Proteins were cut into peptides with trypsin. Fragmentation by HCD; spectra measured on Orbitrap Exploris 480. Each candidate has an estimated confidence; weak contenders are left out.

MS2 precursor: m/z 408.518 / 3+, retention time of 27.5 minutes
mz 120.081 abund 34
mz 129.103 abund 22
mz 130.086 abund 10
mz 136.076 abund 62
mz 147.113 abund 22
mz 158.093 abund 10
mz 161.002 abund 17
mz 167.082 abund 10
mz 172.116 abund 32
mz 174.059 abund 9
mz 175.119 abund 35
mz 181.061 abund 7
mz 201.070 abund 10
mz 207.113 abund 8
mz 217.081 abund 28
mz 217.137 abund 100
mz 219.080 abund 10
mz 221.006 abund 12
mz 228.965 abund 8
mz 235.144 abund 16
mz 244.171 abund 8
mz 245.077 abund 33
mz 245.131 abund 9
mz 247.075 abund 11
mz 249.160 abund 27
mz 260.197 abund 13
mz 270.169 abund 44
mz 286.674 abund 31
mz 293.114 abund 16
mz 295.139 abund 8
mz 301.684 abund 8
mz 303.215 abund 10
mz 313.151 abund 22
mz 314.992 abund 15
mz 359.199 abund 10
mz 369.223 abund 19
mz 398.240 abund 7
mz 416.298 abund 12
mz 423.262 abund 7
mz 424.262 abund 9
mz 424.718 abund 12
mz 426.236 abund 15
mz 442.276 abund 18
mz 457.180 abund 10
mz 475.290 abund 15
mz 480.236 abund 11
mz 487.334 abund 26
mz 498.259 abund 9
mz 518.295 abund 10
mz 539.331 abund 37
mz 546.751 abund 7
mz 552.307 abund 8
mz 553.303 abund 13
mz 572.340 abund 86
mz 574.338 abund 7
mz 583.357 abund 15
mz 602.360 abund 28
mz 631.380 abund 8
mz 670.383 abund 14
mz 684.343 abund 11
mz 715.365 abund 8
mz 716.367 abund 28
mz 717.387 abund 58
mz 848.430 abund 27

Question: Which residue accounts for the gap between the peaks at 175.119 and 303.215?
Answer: For a gap of 128.096, the match is lysine (K), with residue mass 128.095.

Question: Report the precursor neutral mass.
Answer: By the relation M = (m/z − 1.00728) × 3, M is 1222.532 Da.

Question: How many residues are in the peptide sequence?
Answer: It contains 10 residues.

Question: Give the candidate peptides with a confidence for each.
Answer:
1. MDEMDDALKR	99%

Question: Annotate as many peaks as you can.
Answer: 158.093: y1-NH3, 175.119: y1, 219.080: a2, 244.171: y4++, 247.075: b2, 301.684: y5++, 303.215: y2, 359.199: y6++, 416.298: y3, 424.718: y7++, 480.236: y8-H2O++, 487.334: y4, 546.751: y9++, 602.360: y5, 717.387: y6, 848.430: y7

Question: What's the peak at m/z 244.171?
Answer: Assignment for m/z 244.171: y4++, i.e. the last 4 residues (ALKR), charge 2+.

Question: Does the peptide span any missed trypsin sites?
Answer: 1 missed: after K9.

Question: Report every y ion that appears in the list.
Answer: y1, y2, y3, y4, y5, y6, y7 and y9.